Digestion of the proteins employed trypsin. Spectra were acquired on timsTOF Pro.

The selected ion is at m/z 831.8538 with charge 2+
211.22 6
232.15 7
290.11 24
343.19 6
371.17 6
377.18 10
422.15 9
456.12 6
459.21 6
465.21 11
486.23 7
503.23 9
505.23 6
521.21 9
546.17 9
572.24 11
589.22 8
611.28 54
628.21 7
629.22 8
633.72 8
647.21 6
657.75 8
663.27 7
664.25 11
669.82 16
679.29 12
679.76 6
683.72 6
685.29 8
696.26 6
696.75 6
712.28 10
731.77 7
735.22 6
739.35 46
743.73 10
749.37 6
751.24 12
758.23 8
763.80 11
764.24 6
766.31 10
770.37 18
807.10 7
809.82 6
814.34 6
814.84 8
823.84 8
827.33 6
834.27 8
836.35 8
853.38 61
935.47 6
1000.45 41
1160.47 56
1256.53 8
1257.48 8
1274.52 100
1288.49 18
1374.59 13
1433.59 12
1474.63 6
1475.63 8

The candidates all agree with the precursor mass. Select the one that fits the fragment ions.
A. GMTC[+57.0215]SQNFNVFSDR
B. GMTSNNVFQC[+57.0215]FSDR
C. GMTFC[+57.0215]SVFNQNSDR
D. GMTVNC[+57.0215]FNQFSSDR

The answer is D. Ion matches (b and y): 3 for A, 3 for B, 3 for C and 11 for D.

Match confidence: 0.99
Interpreted peaks: b3 (290.11), b4-H2O (371.17), y3 (377.18), int(NC[+57.0215]F) (422.15), b5 (503.23), y9-NH3²⁺ (572.24), y5 (611.28), b6 (663.27), y6 (739.35), y7-NH3 (836.35), y7 (853.38), y8 (1000.45), y9 (1160.47), y10-H2O (1256.53), y10-NH3 (1257.48), y10 (1274.52), y12 (1474.63), y12 iso1 (1475.63)